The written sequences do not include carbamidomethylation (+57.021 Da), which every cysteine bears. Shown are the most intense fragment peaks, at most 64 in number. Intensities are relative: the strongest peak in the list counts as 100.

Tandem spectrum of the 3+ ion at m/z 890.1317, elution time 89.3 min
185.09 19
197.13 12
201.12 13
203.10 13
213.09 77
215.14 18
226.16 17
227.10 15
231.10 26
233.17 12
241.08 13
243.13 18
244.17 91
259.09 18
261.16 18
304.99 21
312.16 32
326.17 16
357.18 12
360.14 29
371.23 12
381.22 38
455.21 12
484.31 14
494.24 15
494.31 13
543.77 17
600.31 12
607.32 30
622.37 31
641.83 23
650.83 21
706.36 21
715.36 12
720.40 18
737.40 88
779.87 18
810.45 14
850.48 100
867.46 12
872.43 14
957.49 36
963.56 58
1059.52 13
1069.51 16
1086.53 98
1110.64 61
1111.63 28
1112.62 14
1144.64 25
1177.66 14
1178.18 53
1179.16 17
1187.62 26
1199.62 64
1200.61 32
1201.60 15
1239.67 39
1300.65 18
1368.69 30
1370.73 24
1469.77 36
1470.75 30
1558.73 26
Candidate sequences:
  KIEIENTEEITEEFLLDQLHPK - 99%
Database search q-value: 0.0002
Interpreted peaks: IT-H2O internal = 197.13; TE-CO internal = 203.10; TE-H2O internal = 213.09; IT internal = 215.14; y2-H2O = 226.16; TE internal = 231.10; FL-CO internal = 233.17; EE-H2O internal = 241.08; IE internal = 243.13; y2 = 244.17; EE internal = 259.09; FL internal = 261.16; IEN internal = 357.18; TEE internal = 360.14; b3 = 371.23; y3 = 381.22; b4 = 484.31; DQLH internal = 494.24; y4 = 494.31; b9++ = 543.77; b10++ = 600.31; y5 = 622.37; b11-H2O++ = 641.83; b11++ = 650.83; b12-H2O++ = 706.36; b12++ = 715.36; y6 = 737.40; b13++ = 779.87; b7-H2O = 810.45; y7 = 850.48; b8 = 957.49; y8 = 963.56; b9-NH3 = 1069.51; b9 = 1086.53; y9 = 1110.64; b10 = 1199.62; y10 = 1239.67; b11 = 1300.65; y11 = 1368.69; y12 = 1469.77; b13 = 1558.73

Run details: Proteins were cut into peptides with trypsin. Spectra were acquired by HCD fragmentation; the instrument was Q Exactive HF-X.